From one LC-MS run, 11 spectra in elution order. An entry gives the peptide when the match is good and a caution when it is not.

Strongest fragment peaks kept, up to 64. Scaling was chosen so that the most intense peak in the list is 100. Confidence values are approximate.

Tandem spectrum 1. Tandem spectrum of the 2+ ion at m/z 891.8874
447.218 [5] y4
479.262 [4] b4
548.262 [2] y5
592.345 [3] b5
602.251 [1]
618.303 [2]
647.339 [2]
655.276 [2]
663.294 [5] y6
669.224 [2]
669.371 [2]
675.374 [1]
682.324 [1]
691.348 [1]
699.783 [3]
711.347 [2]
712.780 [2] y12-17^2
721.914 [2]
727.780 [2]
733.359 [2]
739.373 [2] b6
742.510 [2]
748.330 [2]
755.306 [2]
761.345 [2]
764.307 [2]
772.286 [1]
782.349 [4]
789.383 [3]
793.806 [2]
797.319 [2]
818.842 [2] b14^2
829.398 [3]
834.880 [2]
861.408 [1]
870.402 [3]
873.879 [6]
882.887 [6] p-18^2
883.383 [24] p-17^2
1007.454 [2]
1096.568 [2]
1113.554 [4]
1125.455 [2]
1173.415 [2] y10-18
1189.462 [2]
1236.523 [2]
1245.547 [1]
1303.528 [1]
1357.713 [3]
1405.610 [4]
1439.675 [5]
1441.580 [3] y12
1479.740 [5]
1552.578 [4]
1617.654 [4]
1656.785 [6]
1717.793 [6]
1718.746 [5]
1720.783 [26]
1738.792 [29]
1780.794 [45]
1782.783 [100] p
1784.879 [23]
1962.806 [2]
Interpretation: VIEHIM[+15.9949]EDLDTNADK with an aluminium ion in place of three protons (+23.958 Da); the site is not settled, 0.40

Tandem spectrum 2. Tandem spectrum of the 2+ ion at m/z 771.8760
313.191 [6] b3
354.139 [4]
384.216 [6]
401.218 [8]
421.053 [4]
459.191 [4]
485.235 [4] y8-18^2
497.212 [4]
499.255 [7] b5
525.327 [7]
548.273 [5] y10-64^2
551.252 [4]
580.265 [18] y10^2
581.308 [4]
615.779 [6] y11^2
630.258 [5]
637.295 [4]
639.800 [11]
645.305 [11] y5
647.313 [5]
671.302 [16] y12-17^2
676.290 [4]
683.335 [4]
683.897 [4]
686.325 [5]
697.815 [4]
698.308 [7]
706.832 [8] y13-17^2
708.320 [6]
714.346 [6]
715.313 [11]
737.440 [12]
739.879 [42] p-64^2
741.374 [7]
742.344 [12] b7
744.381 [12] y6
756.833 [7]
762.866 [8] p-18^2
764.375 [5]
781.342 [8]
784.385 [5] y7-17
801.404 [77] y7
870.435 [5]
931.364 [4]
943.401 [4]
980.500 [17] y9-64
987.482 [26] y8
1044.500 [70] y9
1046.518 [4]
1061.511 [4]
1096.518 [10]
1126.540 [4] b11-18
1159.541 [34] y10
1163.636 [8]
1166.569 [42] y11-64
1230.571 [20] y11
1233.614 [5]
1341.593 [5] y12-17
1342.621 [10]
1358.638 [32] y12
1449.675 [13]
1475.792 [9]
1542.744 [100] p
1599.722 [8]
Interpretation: LAQAN[+0.9840]GWGVM[+15.9949]VSHR, 0.95

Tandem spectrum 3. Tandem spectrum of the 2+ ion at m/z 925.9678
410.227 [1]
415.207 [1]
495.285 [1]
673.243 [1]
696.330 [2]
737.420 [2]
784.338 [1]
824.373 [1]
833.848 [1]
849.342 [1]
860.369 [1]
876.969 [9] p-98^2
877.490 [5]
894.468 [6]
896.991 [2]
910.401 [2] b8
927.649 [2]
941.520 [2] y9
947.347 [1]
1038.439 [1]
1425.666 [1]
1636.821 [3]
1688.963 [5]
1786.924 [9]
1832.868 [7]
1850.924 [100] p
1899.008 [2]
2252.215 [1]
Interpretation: LS[+79.9663]GPSLKM[+15.9949]PSLEISAPK, 0.15; else LSGPS[+79.9663]LKM[+15.9949]PSLEISAPK, 0.10
Too few site-determining ions to place the modification firmly.

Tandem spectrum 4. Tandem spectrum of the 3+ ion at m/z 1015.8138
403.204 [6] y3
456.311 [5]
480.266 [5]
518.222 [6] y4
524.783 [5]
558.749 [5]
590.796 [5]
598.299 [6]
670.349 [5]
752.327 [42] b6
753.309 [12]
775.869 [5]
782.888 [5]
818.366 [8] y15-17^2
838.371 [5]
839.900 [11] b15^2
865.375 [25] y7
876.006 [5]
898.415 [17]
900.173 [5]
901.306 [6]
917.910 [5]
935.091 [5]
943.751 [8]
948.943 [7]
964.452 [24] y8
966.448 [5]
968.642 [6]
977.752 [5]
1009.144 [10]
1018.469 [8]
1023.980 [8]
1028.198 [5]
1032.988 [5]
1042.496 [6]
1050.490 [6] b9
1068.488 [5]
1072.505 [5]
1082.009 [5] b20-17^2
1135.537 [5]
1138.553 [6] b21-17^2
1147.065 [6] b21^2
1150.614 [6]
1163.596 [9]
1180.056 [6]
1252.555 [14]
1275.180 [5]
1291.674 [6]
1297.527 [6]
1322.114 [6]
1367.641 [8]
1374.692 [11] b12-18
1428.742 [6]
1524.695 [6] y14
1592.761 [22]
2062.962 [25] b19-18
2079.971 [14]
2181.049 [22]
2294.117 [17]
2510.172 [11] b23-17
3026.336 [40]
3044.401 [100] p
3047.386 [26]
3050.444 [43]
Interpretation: HLNEEELGQLQTQASDTSVVLSM[+15.9949]DNNR isolated at M+1, 0.70

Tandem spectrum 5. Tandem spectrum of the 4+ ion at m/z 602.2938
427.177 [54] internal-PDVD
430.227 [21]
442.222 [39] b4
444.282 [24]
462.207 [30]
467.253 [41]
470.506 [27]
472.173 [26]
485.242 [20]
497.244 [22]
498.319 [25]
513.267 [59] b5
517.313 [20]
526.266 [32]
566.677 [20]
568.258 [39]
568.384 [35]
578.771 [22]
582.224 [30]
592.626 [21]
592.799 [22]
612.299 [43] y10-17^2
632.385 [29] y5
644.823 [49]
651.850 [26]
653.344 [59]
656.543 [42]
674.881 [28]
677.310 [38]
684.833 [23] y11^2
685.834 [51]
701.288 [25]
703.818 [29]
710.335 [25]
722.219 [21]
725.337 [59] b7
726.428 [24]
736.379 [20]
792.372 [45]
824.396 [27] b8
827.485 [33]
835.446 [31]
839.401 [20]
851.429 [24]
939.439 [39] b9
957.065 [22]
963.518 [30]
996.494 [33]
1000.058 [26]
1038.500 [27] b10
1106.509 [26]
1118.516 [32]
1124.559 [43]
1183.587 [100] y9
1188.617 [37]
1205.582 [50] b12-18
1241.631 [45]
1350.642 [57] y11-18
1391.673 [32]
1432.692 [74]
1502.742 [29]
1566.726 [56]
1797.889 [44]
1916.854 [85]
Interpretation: VDINAPDVDVQGPDW[+15.9949]HLKM[+15.9949]PK, 0.30

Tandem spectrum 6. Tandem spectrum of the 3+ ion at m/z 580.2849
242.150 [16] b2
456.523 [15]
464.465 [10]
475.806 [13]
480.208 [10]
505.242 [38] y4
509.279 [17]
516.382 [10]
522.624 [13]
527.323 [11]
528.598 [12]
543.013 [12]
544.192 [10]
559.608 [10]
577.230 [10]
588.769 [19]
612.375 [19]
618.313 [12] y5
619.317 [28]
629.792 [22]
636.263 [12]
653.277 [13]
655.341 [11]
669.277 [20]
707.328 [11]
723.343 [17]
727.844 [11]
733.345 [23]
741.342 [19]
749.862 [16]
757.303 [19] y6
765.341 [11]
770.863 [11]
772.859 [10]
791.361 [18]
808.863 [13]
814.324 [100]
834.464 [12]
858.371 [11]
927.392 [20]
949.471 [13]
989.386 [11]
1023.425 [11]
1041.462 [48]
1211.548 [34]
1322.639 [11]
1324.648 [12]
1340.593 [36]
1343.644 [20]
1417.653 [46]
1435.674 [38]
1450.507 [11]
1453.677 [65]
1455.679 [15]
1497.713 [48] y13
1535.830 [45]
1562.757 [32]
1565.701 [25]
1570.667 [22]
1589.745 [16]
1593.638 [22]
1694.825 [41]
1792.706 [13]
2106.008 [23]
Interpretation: LQLEAVNITDLSENR and an aluminium ion in place of three protons (+23.958 Da), position not fixed by the fragments, 0.35

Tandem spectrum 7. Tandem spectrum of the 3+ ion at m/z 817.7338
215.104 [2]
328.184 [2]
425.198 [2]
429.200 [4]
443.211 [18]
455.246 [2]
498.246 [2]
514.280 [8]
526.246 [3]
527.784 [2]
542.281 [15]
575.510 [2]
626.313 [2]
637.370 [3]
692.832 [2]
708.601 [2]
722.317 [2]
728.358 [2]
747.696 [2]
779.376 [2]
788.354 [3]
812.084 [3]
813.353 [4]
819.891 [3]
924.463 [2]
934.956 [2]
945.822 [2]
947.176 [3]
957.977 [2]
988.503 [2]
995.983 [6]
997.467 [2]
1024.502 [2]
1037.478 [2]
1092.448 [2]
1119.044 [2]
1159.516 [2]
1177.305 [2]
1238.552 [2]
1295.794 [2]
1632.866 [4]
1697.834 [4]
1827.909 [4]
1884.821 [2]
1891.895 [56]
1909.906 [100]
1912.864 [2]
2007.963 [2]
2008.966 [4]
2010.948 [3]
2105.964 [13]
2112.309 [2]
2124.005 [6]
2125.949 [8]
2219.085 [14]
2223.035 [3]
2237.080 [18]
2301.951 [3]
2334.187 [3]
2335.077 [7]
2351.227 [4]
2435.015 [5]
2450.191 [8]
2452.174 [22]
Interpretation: unknown

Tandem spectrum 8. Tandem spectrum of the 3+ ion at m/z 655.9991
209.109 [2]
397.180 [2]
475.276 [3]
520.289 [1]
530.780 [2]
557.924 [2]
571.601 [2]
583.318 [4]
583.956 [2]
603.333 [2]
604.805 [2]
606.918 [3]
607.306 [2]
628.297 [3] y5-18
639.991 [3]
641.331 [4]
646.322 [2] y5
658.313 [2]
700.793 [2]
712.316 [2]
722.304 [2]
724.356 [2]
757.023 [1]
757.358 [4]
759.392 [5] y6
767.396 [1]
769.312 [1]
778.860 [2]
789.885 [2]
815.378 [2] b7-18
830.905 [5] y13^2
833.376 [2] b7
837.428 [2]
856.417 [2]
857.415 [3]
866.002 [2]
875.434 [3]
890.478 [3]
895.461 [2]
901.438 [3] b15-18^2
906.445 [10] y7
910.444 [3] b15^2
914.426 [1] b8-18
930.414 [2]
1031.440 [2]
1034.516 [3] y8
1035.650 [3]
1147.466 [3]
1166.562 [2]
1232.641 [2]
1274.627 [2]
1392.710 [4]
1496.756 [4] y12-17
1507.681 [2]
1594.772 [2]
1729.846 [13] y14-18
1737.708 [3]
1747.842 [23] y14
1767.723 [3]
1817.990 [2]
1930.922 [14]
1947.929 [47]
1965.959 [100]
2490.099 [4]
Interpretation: FASFIDKVQFLEQQNK and an aluminium ion in place of three protons (+23.958 Da), position not fixed by the fragments, 0.40

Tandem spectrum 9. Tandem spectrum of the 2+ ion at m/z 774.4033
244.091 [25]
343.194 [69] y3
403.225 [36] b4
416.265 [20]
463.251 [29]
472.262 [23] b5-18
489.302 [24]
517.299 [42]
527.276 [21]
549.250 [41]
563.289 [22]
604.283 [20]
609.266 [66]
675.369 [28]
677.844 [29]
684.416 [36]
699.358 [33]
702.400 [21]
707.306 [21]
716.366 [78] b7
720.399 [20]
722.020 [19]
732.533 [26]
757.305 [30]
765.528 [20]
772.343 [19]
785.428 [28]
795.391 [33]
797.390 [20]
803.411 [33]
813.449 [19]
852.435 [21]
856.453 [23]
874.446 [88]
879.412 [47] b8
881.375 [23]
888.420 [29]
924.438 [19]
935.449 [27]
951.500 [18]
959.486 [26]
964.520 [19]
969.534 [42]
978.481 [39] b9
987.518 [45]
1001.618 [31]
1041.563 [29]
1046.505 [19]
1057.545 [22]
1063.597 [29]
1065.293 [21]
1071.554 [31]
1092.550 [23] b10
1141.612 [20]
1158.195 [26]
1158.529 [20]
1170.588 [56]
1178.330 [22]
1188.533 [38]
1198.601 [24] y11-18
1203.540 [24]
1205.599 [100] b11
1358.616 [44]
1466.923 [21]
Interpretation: AFLASPEYVNLPIN, 0.70

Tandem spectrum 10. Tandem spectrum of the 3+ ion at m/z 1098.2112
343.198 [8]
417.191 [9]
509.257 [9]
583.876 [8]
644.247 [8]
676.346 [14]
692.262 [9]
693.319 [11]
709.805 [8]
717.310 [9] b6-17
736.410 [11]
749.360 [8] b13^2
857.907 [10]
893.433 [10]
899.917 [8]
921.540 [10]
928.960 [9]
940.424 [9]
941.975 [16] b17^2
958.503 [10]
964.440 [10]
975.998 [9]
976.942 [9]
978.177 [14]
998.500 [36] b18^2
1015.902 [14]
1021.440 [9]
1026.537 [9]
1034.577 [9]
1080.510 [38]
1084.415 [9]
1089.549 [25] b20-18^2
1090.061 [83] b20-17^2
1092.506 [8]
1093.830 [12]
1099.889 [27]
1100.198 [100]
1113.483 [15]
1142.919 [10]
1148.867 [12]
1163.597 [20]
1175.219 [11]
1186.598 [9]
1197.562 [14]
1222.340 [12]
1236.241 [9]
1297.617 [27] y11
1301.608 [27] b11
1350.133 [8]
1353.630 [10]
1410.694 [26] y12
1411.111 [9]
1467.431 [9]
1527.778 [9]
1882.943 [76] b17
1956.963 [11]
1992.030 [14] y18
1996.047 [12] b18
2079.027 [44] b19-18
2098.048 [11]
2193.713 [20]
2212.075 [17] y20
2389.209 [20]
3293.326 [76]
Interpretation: M[+31.9898]KEIAEAYLGYPVTNAVITVPAYFNDSQR, 0.30

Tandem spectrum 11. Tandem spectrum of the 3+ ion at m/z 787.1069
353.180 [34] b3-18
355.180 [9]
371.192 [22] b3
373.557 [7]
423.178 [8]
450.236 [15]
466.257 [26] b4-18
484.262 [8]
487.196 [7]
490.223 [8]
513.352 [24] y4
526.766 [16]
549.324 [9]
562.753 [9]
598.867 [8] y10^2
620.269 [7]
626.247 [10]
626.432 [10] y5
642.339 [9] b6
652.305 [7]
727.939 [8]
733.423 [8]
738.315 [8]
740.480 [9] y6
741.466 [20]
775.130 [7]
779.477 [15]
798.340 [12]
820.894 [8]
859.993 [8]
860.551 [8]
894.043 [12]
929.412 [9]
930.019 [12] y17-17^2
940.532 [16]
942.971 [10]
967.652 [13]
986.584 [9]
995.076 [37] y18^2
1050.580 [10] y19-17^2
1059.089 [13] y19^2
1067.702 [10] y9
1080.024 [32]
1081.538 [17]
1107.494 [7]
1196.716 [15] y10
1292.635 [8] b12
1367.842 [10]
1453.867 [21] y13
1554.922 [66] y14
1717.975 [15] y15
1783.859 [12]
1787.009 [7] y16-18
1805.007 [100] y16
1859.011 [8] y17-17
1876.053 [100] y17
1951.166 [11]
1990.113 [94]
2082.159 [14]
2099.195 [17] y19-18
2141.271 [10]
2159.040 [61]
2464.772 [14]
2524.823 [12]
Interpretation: ELQLASYTSGLETLLNIPIKR, 0.99

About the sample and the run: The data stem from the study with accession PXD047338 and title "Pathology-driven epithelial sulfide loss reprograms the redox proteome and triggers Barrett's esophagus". Sample organism: Homo sapiens. The study examines protein persulfidation and total proteome changes in esophageal epithelium across healthy squamous, reflux-exposed (GERD) and metaplastic (Barrett's esophagus) tissue from patients. Experimental models altering hydrogen sulfide levels are also used. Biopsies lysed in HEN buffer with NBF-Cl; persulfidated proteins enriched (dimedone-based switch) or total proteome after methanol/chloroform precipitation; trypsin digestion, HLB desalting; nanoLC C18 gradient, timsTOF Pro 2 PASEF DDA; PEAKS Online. Recorded for this sample: material: esophageal biopsy. The proteins underwent trypsin digestion. Run on timsTOF Pro 2.